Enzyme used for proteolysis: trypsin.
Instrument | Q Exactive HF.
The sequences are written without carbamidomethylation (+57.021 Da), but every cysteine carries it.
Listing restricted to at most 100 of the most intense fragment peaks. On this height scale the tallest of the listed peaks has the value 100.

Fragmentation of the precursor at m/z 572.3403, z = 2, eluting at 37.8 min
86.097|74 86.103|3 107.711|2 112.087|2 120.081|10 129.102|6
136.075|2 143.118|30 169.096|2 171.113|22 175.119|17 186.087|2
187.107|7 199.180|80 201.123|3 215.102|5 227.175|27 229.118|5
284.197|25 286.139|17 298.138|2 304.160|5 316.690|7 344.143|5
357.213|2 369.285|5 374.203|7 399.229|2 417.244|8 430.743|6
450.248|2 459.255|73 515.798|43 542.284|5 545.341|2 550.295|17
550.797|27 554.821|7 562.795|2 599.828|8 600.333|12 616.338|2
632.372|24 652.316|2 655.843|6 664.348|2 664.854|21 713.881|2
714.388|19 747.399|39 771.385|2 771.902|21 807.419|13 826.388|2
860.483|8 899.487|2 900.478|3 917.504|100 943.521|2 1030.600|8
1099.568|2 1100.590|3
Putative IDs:
1) ILGLDSKIER (0.99)
Mods: none; Chemical formula: C50H90N14O16; Explained intensity: 72%; Cleavages seen: 9 of 9; Measured neutral mass: 1142.666 Da
Ions assigned: {"86.10": "immonium L/I", "112.09": "immonium R-NH3", "143.12": "int. LG-CO", "171.11": "int. LG", "175.12": "y1", "199.18": "a2", "201.12": "int. LD-CO", "227.18": "b2", "229.12": "int. LD", "284.20": "b3", "286.14": "int. GLD", "304.16": "y2", "316.69": "y5^2+", "374.20": "y6^2+", "417.24": "y3", "430.74": "y7^2+", "450.25": "y8-H2O^2+", "459.26": "y8^2+", "515.80": "y9^2+", "545.34": "y4", "632.37": "y5", "747.40": "y6", "860.48": "y7", "899.49": "y8-H2O", "900.48": "y8-NH3", "917.50": "y8"}